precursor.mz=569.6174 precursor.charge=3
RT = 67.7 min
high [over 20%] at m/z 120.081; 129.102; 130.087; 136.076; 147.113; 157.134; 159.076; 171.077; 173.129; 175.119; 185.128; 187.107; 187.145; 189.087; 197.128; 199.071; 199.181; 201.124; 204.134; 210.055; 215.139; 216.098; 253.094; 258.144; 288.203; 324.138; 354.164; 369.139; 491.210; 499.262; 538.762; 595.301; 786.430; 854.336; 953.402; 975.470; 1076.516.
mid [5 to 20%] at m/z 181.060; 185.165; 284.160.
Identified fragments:
147.113  y1
499.262  y4
975.470  y8
1076.516  y9
538.762  y9++
595.301  y10++
129.102  y1-H2O
130.087  y1-NH3
199.071  b2-H2O
189.087  a2
120.081  imm. F
Leading candidate: ESTSLITNSFQHQSK (0.90)
Mods: none
Elemental formula: C72H115N21O27
Mass error: +1.9 ppm
Matched intensity: 34%
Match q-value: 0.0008
From protein: Nuclear pore complex protein 15 (npp-15, P34343)
Species: Caenorhabditis elegans
Measured neutral mass: 1705.830 Da

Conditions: The study's record names Caenorhabditis elegans and Homo sapiens. Enzyme: trypsin. Which instrument and fragmentation? Q Exactive HF and HCD.